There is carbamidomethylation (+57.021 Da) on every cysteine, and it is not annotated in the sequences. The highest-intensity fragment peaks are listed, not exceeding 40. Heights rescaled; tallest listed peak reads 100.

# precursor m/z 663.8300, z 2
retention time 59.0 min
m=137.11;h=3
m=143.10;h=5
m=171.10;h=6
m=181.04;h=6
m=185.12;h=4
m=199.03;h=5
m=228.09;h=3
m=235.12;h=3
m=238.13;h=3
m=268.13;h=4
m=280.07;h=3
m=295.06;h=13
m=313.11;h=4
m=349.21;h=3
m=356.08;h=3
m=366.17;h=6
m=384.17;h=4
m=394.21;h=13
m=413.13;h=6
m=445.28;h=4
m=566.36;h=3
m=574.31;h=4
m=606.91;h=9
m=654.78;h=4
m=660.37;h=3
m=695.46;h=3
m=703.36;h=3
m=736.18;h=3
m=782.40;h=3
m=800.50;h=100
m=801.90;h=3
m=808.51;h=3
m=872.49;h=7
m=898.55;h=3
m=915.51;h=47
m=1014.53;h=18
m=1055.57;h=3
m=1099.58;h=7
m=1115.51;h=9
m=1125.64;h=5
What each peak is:
* 185.12 = y_1 +R[+10.0083]
* 445.28 = y_3 +LF
* 574.31 = y_4 +E
* 703.36 = y_5 +E
* 800.50 = y_6 +P
* 915.51 = y_7 +D
* 1014.53 = y_8 +V
* 1115.51 = y_9 +T
* 606.91 = y_10(2+) +P
* 313.11 = b_4
* 782.40 = y_6-18
* 295.06 = b_4-18
* 394.21 = b_5-18
* 384.17 = a_5
* 654.78 = precursor-18(2+)
Best candidate: GGPTVDPEELFR[+10.0083]
How sure: 0.99
PTMs: a heavy SILAC label on R12
Formula: C52[13C]6H89N11[15N]4O20
Error: -2.8 ppm
Intensity explained: 71%
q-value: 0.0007
Species: Homo sapiens
Neutral mass: 1325.645 Da

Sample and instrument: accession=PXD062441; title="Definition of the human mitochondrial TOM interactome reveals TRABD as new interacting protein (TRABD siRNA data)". Material from Homo sapiens was analysed. Sample conditions: strain: HEK293 Flp-In T-REx; material: whole cell lysate; medium: SILAC DMEM high glucose with 10% dialyzed FBS; time: 72 h after siRNA transfection; silac mix: TRABD siRNA versus non-targeting siRNA. Enzyme used for proteolysis: trypsin. Instrument and fragmentation method: Orbitrap Ascend, HCD. Low-resolution MS/MS; allow 0.5 m/z on fragment masses.